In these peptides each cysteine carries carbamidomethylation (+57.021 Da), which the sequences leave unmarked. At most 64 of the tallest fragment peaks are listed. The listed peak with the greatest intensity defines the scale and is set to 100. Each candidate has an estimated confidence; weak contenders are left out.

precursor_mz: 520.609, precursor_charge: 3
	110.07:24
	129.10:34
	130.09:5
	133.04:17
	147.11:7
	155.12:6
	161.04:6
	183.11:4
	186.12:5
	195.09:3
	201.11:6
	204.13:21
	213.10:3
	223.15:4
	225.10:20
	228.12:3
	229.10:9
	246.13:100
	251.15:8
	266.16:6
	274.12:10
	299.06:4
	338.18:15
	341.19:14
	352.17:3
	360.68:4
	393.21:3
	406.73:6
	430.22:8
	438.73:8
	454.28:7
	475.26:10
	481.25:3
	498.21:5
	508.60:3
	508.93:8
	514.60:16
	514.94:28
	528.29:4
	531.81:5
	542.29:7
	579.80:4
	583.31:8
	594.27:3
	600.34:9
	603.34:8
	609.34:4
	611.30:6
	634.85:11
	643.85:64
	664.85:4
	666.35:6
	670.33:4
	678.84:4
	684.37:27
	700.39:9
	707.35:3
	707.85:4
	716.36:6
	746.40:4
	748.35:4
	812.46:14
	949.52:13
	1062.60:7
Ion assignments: 147.11 y1 | 204.13 y2 | 341.19 y3 | 454.28 y4 | 583.31 y5 | 684.37 y6 | 812.46 y7 | 406.73 y7^2+ | 949.52 y8 | 475.26 y8^2+ | 1062.60 y9 | 531.81 y9^2+ | 600.34 y10^2+ | 643.85 y11^2+ | 700.39 y12^2+ | 274.12 b2 | 498.21 b4 | 611.30 b5 | 748.35 b6 | 438.73 b7^2+ | 678.84 b11^2+ | 707.35 b12^2+ | 129.10 y1-18 | 130.09 y1-17 | 186.12 y2-18 | 666.35 y6-18 | 634.85 y11-18^2+ | 430.22 b7-17^2+ | 670.33 b11-17^2+ | 133.04 a1 | 246.13 a2 | 514.60 precursor-18^3+ | 514.94 precursor-17^3+ | 195.09 int(HG) | 223.15 int(HL-28) | 225.10 int(SH) | 251.15 int(HL) | 266.16 int(HK) | 338.18 int(ISH) | 481.25 int(TELH) | 110.07 imm. H | 707.85 b12^2+ M+1
Likeliest peptide: CISHLHKTELHGK
Confidence: 0.99
PTMs: only the fixed ones; Chemical formula: C67H110N22O19S; Cleavages seen: 12 of 12; Precursor neutral mass: 1558.805 Da

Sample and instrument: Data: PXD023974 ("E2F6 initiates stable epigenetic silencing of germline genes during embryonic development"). Material from Mus musculus was analysed. Recorded for this sample: strain: E14TG2a embryonic stem cells; material: nuclear extract; genotype: 3xHA-E2F6 expressing; treatment: anti-HA immunoprecipitation. Instrument | Q Exactive Plus.